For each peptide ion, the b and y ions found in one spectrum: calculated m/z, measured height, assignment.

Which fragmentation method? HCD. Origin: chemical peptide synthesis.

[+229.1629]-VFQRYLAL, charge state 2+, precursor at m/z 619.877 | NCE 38
1. 380.737 <100> b4²⁺
2. 329.239 <75> b1
3. 554.329 <58> b7²⁺
4. 518.811 <57> b6²⁺
5. 910.515 <55> y7
6. 476.307 <54> b2
7. 203.139 <41> y2
8. 462.269 <33> b5²⁺
9. 604.366 <29> b3
10. 132.102 <24> y1
11. 763.446 <13> y6
12. 635.388 <11> y5
13. 923.530 <4> b5
14. 1036.614 <4> b6
15. 316.223 <3> y3
16. 760.467 <3> b4

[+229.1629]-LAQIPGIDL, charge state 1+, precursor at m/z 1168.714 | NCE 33
1. 542.350 <100> b3
2. 655.434 <68> b4
3. 414.291 <16> b2
4. 514.287 <15> y5
5. 343.254 <12> b1
6. 1037.619 <6> b8
7. 809.508 <5> b6
8. 922.592 <5> b7
9. 752.487 <1> b5

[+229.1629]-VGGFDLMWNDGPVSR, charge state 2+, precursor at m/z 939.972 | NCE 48
1. 515.294 <100> y5
2. 705.377 <71> b5
3. 175.119 <54> y1
4. 329.239 <28> b1
5. 818.461 <17> b6
6. 386.260 <15> b2
7. 443.282 <15> b3
8. 262.151 <12> y2
9. 458.272 <9> y4
10. 590.350 <7> b4
11. 949.501 <6> b7
12. 361.219 <3> y3
13. 1174.567 <2> y10
14. 630.321 <1> y6
15. 744.363 <1> y7

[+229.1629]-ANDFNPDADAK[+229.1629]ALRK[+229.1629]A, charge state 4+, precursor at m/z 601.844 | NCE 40
1. 530.277 <100> b3
2. 405.948 <41> y7³⁺
3. 467.970 <32> y9³⁺
4. 807.491 <24> y11²⁺
5. 677.346 <23> b4
6. 701.451 <20> y9²⁺
7. 791.389 <20> b5
8. 608.419 <19> y7²⁺
9. 538.663 <17> y11³⁺
10. 415.250 <15> b2
11. 447.313 <13> y2
12. 301.207 <10> b1
13. 665.932 <5> y8²⁺
14. 758.964 <5> y10²⁺
15. 864.512 <4> y12²⁺
16. 1003.468 <4> b7
17. 302.211 <3> y3²⁺
18. 444.291 <3> y8³⁺
19. 382.269 <2> y6³⁺
20. 394.271 <2> y5²⁺
21. 572.900 <2> y6²⁺

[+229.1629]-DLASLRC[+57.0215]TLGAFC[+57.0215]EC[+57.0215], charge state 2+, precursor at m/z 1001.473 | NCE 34
1. 345.197 <100> b1
2. 694.382 <47> b11²⁺
3. 912.453 <43> b14²⁺
4. 847.931 <37> b13²⁺
5. 458.281 <34> b2
6. 179.048 <33> y1
7. 767.916 <30> b12²⁺
8. 529.318 <29> b3
9. 468.122 <28> y3
10. 658.863 <28> b10²⁺
11. 616.350 <26> b4
12. 308.091 <18> y2
13. 1657.750 <16> y14
14. 729.434 <13> b5
15. 573.811 <12> b8²⁺
16. 1387.756 <11> b11
17. 1473.628 <11> y12
18. 1544.665 <11> y13
19. 630.353 <9> b9²⁺
20. 1259.698 <9> b9
21. 615.190 <8> y4
22. 885.536 <7> b6
23. 1534.825 <7> b12
24. 1273.512 <6> y10
25. 1316.719 <6> b10
26. 1386.596 <5> y11
27. 523.287 <4> b7²⁺
28. 743.249 <3> y6
29. 1146.614 <3> b8
30. 686.227 <2> y5
31. 856.333 <2> y7

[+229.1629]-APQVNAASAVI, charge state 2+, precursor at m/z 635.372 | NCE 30
1. 625.387 <100> b4
2. 526.319 <93> b3
3. 739.430 <79> b5
4. 1039.573 <79> b9
5. 231.170 <57> y2
6. 810.467 <43> b6
7. 881.504 <43> b7
8. 968.536 <29> b8
9. 301.207 <14> b1
10. 132.102 <7> y1

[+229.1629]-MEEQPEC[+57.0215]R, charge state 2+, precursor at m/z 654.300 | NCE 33
1. 335.150 <100> y2
2. 747.354 <74> b4
3. 973.450 <62> b6
4. 619.296 <50> b3
5. 689.304 <34> y5
6. 175.119 <31> y1
7. 490.253 <29> b2
8. 561.245 <23> y4
9. 361.211 <20> b1
10. 947.389 <20> y7
11. 818.346 <18> y6
12. 1133.480 <9> b7
13. 844.407 <4> b5

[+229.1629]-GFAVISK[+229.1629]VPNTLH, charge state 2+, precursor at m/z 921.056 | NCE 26
1. 843.521 <100> b12²⁺
2. 581.304 <33> y5
3. 786.979 <28> b11²⁺
4. 1260.808 <24> b8
5. 604.366 <13> b4
6. 630.908 <13> b8²⁺
7. 156.077 <11> y1
8. 717.450 <11> b5
9. 1124.662 <9> y8
10. 505.297 <8> b3
11. 1161.740 <8> b7
12. 1237.747 <8> y9
13. 680.373 <7> y6
14. 736.456 <7> b10²⁺
15. 434.260 <5> b2
16. 804.482 <5> b6
17. 777.964 <4> y12²⁺
18. 269.161 <3> y2
19. 1336.815 <3> y10
20. 370.208 <2> y3
21. 1037.630 <2> y7
22. 1407.852 <2> y11
23. 287.192 <1> b1

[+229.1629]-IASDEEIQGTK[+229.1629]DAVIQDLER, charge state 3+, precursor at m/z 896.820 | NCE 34
1. 1136.607 <100> b17²⁺
2. 417.246 <89> y3
3. 873.470 <79> b12²⁺
4. 943.521 <79> y8
5. 1173.603 <79> y19²⁺
6. 175.119 <62> y1
7. 958.522 <57> b14²⁺
8. 1037.055 <52> y16²⁺
9. 874.436 <51> b6
10. 343.254 <47> b1
11. 1257.671 <20> b19²⁺
12. 616.350 <19> b4
13. 1115.578 <18> b8
14. 908.988 <17> b13²⁺
15. 1015.065 <17> b15²⁺
16. 787.441 <15> y12²⁺
17. 1058.548 <15> y9
18. 708.406 <14> y10²⁺
19. 908.012 <14> y14²⁺
20. 972.534 <14> y15²⁺
21. 987.520 <13> b7
22. 1079.094 <13> b16²⁺
23. 851.470 <12> y13²⁺
24. 414.291 <11> b2
25. 660.331 <11> y5

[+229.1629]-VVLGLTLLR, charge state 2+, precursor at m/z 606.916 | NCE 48
1. 175.119 <100> y1
2. 329.239 <67> b1
3. 598.413 <43> b4
4. 428.307 <40> b2
5. 711.497 <18> b5
6. 541.391 <17> b3
7. 288.203 <10> y2
8. 812.544 <9> b6
9. 884.593 <8> y8
10. 401.287 <5> y3
11. 672.440 <5> y6
12. 785.524 <5> y7
13. 502.335 <3> y4
14. 615.419 <2> y5